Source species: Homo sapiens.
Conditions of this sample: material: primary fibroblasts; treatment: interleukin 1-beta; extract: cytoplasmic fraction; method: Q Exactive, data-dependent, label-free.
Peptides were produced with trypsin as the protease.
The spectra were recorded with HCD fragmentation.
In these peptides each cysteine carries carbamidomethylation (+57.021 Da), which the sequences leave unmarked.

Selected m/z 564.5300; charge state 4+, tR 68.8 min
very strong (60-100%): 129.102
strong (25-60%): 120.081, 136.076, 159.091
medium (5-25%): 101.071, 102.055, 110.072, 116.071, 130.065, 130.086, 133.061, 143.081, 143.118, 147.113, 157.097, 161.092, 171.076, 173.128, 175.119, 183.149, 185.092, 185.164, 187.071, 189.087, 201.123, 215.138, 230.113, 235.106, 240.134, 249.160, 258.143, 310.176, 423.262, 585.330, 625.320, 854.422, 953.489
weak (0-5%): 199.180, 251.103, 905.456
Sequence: TSEKLGEWNEKVTQSDLYK, highly likely
Chemical formula: C99H155N25O35; Monoisotopic mass: 2254.1117 Da; Mass error: -9.2 ppm; Bonds covered: 8 of 18; Source protein: Tumor protein D54 (TPD52L2, O43399); Observed mass: 2254.091 Da; Residues whose order the peaks leave open: T1-S2, E3-K4, L5-K11, T13-Q14, S15-D16
Identified fragments:
101.07 Q immonium
102.06 E immonium
129.10 y1-18
130.09 y1-17
136.08 Y immonium
147.11 y1
159.09 W immonium
161.09 a2
171.08 b2-18
189.09 b2
310.18 y2
423.26 y3
625.32 y5
854.42 y7
905.46 y15^2
953.49 y8